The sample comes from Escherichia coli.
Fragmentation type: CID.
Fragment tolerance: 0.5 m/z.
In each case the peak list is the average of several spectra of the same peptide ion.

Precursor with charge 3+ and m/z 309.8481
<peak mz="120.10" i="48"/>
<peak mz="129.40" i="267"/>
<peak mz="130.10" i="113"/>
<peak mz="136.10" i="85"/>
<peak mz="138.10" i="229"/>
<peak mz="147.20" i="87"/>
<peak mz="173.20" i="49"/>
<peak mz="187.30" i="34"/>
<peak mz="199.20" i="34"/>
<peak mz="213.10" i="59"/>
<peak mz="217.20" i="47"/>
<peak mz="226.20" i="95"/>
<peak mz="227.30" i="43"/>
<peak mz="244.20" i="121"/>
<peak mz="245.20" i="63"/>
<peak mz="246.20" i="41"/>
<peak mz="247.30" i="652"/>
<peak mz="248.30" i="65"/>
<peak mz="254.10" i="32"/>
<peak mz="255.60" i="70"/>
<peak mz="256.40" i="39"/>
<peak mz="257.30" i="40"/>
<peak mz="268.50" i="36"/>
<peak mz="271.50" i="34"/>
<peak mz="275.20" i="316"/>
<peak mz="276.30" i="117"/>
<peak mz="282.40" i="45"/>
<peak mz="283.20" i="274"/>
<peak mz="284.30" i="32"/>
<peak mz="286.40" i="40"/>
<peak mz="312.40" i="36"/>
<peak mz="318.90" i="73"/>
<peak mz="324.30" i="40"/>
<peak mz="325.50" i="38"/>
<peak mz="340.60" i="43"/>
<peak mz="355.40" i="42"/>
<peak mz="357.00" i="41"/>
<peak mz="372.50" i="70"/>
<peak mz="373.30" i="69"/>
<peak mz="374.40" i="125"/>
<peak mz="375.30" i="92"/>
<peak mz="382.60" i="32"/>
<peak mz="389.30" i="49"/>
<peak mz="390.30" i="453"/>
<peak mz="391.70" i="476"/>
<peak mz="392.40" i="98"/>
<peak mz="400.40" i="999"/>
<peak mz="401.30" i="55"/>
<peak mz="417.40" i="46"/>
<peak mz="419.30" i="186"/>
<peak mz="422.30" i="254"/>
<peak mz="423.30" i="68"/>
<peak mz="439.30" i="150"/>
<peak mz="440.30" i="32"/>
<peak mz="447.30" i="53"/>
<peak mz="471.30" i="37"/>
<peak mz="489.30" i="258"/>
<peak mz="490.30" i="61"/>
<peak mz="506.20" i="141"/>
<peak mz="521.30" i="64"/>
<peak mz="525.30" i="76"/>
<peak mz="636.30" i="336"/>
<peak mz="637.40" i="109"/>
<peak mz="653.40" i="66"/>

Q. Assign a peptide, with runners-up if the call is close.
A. KYFVDKK (99%)

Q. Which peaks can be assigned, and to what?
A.
120.10 imm. F
130.10 y1-NH3
136.10 imm. Y
147.20 y1
275.20 y2
390.30 y3
391.70 b6^2
400.40 y6^2
422.30 b3-NH3
423.30 b3-NH3 isotope
439.30 b3
440.30 b3 isotope
489.30 y4
490.30 y4 isotope
636.30 y5
637.40 y5 isotope
653.40 b5

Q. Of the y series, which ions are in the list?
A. y1, y2, y3, y4, y5 and y6.

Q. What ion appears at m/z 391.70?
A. m/z 391.70: b6^2, the first 6 residues (KYFVDK), charge 2+.

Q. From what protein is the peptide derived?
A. Glutaredoxin 2 (grxB, P0AC59), residues 120 to 126.